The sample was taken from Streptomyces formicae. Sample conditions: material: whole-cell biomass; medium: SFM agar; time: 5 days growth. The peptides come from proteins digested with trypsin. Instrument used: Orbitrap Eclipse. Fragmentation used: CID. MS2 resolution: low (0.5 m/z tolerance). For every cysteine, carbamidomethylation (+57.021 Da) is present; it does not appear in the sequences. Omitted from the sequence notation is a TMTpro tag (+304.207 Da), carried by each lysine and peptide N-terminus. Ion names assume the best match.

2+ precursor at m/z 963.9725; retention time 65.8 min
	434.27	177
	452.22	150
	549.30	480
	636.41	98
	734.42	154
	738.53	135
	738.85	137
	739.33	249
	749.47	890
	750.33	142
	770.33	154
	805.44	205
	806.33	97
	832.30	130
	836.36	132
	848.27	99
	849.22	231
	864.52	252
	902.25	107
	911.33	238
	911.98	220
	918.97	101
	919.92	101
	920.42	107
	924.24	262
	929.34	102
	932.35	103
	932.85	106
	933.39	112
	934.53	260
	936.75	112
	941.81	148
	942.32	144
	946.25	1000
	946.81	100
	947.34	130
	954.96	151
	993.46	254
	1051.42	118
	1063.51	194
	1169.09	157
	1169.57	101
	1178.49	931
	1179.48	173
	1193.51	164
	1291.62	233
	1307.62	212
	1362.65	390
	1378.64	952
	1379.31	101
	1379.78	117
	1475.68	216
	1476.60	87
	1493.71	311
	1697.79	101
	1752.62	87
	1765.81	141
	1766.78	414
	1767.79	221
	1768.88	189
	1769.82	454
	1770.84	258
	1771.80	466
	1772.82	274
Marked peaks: b1 = 434.27, y4 = 452.22, b2 = 549.30, y6 = 636.41, b4 = 734.42, y7 = 749.47, y7 iso1 = 750.33, b5 = 805.44, b5 iso1 = 806.33, y8 = 864.52, b6 = 934.53, precursor-18^2 = 954.96, y9 = 993.46, b7 = 1063.51, b8 = 1178.49, b8 iso1 = 1179.48, y11 = 1193.51, b9 = 1291.62, y12 = 1307.62, b10 = 1362.65, y13 = 1378.64, b11 or y14-18 = 1475.68, y14 = 1493.71
Peptide call: EDANAEEDLALGGYR (secure, 99%)
PTMs: only the fixed ones; Molecular formula: C75[13C]7H128N20[15N]2O31; Theoretical neutral mass: 1925.9291 Da; Mass error: +0.7 ppm; Bonds covered: 11 of 14